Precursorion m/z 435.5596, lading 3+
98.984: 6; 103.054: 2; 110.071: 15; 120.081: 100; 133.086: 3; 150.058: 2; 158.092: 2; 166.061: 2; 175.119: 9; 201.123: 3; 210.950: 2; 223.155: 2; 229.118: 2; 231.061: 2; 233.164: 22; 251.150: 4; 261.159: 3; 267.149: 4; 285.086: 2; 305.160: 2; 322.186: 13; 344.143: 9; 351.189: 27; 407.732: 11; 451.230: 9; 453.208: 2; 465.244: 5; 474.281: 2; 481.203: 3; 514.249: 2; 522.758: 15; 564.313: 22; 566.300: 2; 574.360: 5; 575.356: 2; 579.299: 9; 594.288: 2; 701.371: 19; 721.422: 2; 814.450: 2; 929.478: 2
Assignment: FLDDIHLEFR (99%)
Modified residues: none | Formula: C61H89N15O17 | Error: +0.7 ppm | Explained intensity: 89% | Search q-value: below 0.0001 | Species: Nezara viridula | Order not shown by the fragments: none
Assigned peaks: imm. H 110.071 | imm. F 120.081 | y1-NH3 158.092 | y1 175.119 | int. LD-CO 201.123 | int. IH-CO 223.155 | int. LD 229.118 | int. DD 231.061 | a2 233.164 | int. IH 251.150 | b2 261.159 | y2-NH3 305.160 | y2 322.186 | int. LDD 344.143 | y5++ 351.189 | y6++ 407.732 | y3 451.230 | y7++ 465.244 | int. DDIH 481.203 | y8-NH3++ 514.249 | y8++ 522.758 | y4 564.313 | y9++ 579.299 | y5 701.371 | y6 814.450 | y7 929.478

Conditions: This sample is of Nezara viridula origin. Recorded for this sample: material: salivary glands; sex and stage: mature female; extract: soluble protein extract, trypsin digest. Enzyme: trypsin. Source instrument: Q Exactive Plus.